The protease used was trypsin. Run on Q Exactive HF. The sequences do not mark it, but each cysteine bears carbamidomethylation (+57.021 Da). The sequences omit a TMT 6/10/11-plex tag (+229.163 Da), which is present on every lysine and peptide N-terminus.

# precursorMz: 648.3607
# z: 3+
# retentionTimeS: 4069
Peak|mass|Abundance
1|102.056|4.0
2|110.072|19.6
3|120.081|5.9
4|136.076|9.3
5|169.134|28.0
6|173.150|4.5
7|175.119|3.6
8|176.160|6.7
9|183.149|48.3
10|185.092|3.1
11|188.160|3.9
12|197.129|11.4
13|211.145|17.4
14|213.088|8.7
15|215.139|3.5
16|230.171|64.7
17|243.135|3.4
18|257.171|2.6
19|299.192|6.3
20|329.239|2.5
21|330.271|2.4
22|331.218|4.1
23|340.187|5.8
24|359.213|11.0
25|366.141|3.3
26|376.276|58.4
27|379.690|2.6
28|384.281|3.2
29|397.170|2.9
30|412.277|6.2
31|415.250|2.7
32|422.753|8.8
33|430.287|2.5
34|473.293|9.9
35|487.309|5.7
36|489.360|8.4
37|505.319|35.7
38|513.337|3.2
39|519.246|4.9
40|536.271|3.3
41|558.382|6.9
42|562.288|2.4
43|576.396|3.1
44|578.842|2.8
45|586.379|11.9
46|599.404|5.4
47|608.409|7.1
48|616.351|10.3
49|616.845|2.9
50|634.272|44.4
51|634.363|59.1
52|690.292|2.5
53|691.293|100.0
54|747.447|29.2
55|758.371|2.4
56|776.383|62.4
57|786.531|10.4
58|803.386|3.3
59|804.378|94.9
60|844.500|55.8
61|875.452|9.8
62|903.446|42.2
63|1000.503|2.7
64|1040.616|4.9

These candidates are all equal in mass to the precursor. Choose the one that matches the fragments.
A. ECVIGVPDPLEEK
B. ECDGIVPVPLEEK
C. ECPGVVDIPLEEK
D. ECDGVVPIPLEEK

Which one? B, ECDGIVPVPLEEK.

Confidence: confident
Fragment assignments:
y1+	376.276
y2+	505.319
y3+	634.363
y4+	747.447
y5+	844.500
y5++	422.753
y7+	1040.616
b1+	359.213
b2+	519.246
b3+	634.272
b4+	691.293
b5+	804.378
b6+	903.446
b7+	1000.503
y2-H2O+	487.309
y3-H2O+	616.351
a1+	331.218
a5+	776.383
a6+	875.452
VP-CO internal	169.134
PL-CO internal	183.149
VP internal	197.129
PL internal	211.145
LE-CO internal	215.139
LE internal	243.135
PLE internal	340.187
immonium E	102.056
intact tag	230.171